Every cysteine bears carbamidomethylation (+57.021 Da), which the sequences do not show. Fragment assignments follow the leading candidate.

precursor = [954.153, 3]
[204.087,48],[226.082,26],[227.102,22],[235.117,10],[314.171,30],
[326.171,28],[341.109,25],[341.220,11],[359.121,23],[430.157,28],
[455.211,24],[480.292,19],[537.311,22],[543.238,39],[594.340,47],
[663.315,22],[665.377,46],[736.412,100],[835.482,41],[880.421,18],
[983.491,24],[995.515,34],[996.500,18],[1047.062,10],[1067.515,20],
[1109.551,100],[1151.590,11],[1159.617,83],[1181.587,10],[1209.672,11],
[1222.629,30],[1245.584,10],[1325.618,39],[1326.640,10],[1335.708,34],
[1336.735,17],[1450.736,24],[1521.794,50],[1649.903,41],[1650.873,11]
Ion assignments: y4 at 480.292 | y5 at 537.311 | y6 at 594.340 | y7 at 665.377 | y8 at 736.412 | y9 at 835.482 | y10 at 995.515 | y11 at 1109.551 | y12 at 1222.629 | y13 at 1335.708 | y14 at 1450.736 | y15 at 1521.794 | y16 at 1649.903 | y22^2 at 1159.617 | b3 at 314.171 | b5 at 543.238 | internal PE at 227.102 | internal PH at 235.117 | internal PEV at 326.171 | internal END-H2O at 341.109 | internal LIN at 341.220 | internal END at 359.121 | internal AEND at 430.157 | internal PEVE at 455.211
Leading candidate: LAENDPEVETIKADLINCVAAGGPHVK
Estimated confidence: very strong, 99%
Next best: none found
Theoretical neutral mass: 2859.4437 Da | Intensity explained: 75% | Backbone bonds with an ion: 15 of 26 | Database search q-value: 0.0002 | Measured neutral mass: 2859.437 Da | Residues the ladder does not order: L1-E3, N4-D5, P6-I11, P24-K27

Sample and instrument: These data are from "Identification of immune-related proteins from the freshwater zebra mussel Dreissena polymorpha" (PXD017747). Source organism: Dreissena polymorpha. Proteins were subjected to digestion with trypsin. Spectra from Q Exactive HF.